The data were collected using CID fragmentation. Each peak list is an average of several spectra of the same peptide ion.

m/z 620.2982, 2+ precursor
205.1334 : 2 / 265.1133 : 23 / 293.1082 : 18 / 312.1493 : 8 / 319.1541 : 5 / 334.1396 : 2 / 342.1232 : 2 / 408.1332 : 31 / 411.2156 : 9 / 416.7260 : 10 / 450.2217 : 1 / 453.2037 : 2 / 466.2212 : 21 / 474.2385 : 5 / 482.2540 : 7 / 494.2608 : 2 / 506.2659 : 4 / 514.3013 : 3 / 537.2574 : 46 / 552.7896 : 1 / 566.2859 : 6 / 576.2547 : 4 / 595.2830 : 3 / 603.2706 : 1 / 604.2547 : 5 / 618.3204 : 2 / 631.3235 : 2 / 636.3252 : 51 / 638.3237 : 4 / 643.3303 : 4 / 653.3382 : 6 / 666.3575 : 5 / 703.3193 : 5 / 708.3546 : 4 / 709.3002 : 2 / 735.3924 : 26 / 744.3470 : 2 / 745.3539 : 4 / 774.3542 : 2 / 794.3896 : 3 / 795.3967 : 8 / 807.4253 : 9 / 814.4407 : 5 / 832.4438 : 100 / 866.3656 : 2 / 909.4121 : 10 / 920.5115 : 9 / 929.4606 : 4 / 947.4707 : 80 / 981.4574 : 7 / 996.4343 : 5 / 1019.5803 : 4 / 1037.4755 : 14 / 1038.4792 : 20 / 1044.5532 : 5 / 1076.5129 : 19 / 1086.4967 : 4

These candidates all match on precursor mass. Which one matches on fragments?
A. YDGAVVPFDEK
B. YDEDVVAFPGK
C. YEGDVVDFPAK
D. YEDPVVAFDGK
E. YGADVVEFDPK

Candidate D. Ion matches (b and y): 1 for A, 4 for B, 4 for C, 15 for D and 3 for E.

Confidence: 0.99
Peak assignments: 265.1133 a2, 293.1082 b2, 312.1493 DPV internal, 319.1541 y3, 334.1396 AFD internal, 342.1232 EDP internal, 408.1332 b3, 411.2156 DPVV internal, 416.7260 y8^2, 466.2212 y4, 474.2385 y9^2, 514.3013 PVVAF internal, 537.2574 y5, 576.2547 a5, 604.2547 b5, 618.3204 y6-H2O, 636.3252 y6, 703.3193 b6, 735.3924 y7, 774.3542 b7, 814.4407 y8-H2O, 832.4438 y8, 929.4606 y9-H2O, 947.4707 y9, 1076.5129 y10